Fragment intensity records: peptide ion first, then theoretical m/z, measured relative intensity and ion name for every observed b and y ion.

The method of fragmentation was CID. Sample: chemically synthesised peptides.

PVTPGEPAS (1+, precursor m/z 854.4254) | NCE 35
274.1397/5 y3
298.1761/2 b3
452.2504/5 b5
557.2566/100 y6
581.2930/54 b6
658.3043/36 y7
678.3457/1 b7
749.3828/14 b8

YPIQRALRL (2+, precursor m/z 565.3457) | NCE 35
261.1234/7 b2
378.7456/7 y6++
472.3242/9 y4
483.8140/14 y8++
499.7983/100 b8++
502.2660/5 b4
658.3671/5 b5
729.4042/2 b6
842.4883/14 b7

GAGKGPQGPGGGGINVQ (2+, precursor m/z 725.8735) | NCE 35
246.1448/4 y2
314.1823/3 b4
360.1878/3 y3
371.2037/3 b5
404.2090/11 b10++
468.2565/3 b6
473.2718/1 y4
530.2933/3 y5
546.2833/2 b14++
587.3148/6 y6
596.3151/26 b7
603.3047/9 b15++
633.3335/7 y14++
644.3362/52 y7
653.3365/100 b8
661.8442/46 y15++
697.3628/7 y16++
701.3577/4 y8
750.3893/2 b9
798.4105/20 y9
807.4108/6 b10
855.4319/35 y10
864.4323/6 b11
921.4537/5 b12
978.4752/3 b13
983.4905/1 y11
1080.5432/5 y12
1091.5592/20 b14
1137.5647/15 y13
1205.6022/13 b15
1304.6705/10 b16

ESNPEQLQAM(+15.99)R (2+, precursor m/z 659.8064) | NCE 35
322.1544/8 y2
331.1248/4 b3
393.1915/32 y3
494.7477/100 y8++
521.2501/54 y4
551.7691/35 y9++
557.2202/2 b5
595.2852/1 y10++
634.3341/39 y5
685.2787/3 b6
762.3927/24 y6
798.3629/6 b7
891.4353/5 y7
926.4214/6 b8
988.4880/35 y8
997.4585/2 b9
1144.4939/2 b10